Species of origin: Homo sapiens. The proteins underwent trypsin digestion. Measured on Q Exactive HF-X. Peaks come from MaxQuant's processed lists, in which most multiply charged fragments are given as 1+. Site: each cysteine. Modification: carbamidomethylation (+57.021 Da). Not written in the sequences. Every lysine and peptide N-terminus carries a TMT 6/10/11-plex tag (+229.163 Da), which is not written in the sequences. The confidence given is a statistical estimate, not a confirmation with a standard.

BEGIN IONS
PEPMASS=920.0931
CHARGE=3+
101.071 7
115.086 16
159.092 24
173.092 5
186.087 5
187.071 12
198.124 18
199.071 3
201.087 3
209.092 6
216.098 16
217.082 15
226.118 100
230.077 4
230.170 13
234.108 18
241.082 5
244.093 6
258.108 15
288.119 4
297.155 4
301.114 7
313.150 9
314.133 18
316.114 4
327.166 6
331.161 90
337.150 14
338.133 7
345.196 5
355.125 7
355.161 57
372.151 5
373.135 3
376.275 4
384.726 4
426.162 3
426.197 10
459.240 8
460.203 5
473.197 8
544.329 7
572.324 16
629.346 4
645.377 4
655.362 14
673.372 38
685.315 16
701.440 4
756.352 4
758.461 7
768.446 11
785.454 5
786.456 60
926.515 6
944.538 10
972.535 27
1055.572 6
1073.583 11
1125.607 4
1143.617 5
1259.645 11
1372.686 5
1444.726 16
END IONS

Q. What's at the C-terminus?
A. That is serine (S).

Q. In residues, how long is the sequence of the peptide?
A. 24 residues in total.

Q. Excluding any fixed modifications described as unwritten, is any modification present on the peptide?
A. None.

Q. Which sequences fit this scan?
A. {"DNLTLWTADNAGEEGGEAPQEPQS": "99%"}

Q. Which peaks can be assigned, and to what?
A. 101.07 -> imm Q, 159.09 -> imm W, 173.09 -> internal-TA, 186.09 -> internal-NA, 187.07 -> internal-AD, 198.12 -> internal-PQ-CO, 201.09 -> internal-EA, 216.10 -> y2-H2O, 217.08 -> y2-NH3, 226.12 -> internal-PQ, 230.08 -> internal-DN, 230.17 -> intact tag, 234.11 -> y2, 244.09 -> internal-EGG, 258.11 -> internal-QE, 288.12 -> internal-TAD, 297.16 -> internal-APQ, 301.11 -> internal-ADN, 313.15 -> y3-H2O, 314.13 -> y3-NH3, 316.11 -> internal-GEE, 331.16 -> y3, 337.15 -> internal-PQE-H2O, 345.20 -> b1, 355.16 -> internal-PQE, 372.15 -> internal-ADNA, 373.14 -> internal-GEEG, 426.20 -> internal-EAPQ, 459.24 -> b2, 460.20 -> y4, 544.33 -> a3, 572.32 -> b3, 645.38 -> a4, 655.36 -> b4-H2O, 673.37 -> b4, 685.32 -> y6, 756.35 -> y7, 758.46 -> a5, 768.45 -> b5-H2O, 786.46 -> b5, 944.54 -> a6, 972.54 -> b6, 1055.57 -> b7-H2O, 1073.58 -> b7, 1259.65 -> b9, 1444.73 -> b11

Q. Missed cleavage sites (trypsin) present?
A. No missed sites.

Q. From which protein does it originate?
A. 14-3-3 protein sigma (SFN, P31947), residues 225 to 248.

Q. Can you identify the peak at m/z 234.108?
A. mz=234.108; ion=y2; description=the last 2 residues (QS), charge 1+

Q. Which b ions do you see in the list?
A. b1, b2, b3, b4, b5, b6, b7, b9 and b11.